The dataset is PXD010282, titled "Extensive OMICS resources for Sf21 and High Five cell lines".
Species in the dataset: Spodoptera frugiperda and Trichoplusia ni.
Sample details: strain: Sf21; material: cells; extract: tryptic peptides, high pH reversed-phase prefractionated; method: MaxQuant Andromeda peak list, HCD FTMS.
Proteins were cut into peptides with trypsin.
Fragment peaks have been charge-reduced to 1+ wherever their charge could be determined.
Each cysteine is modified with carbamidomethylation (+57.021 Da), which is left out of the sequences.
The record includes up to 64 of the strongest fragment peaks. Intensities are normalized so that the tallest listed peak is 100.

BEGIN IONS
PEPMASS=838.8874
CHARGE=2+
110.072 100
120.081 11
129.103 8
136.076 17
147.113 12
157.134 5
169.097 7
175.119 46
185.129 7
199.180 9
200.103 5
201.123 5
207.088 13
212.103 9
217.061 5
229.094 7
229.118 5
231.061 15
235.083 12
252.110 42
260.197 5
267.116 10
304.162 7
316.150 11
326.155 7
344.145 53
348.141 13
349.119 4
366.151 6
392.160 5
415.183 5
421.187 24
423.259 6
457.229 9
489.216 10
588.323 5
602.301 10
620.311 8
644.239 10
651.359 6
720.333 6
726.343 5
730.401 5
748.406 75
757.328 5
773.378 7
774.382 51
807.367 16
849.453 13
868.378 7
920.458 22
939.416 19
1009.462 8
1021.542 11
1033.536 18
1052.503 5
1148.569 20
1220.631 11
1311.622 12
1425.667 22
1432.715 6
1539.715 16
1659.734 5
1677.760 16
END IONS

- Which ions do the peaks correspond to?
  175.12 is y1 +R, 421.19 is y3 +MD, 720.33 is y6 +ALD, 807.37 is y7 +S, 920.46 is y8 +L, 1033.54 is y9 +I, 1148.57 is y10 +D, 1311.62 is y11 +Y, 1425.67 is y12 +N, 1539.72 is y13 +N, 252.11 is b2 +HN, 366.15 is b3 +N, 644.24 is b5 +YD, 757.33 is b6 +I, 235.08 is b2-NH3, 348.14 is b3-H2O, 157.13 is internal-AL-CO, 185.13 is internal-AL, 201.12 is internal-LS, 229.09 is internal-NN, 229.12 is internal-DI, 392.16 is internal-NNY, 110.07 is Imm-H, 136.08 is Imm-Y

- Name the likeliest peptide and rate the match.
  HNNYDILSALDMDR
How sure: very strong, 99%
Not ruled out: -

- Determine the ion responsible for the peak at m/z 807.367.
  At m/z 807.367 the ion is y7, which denotes the last 7 residues (SALDMDR), charge 1+.

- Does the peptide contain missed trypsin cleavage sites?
  There are none.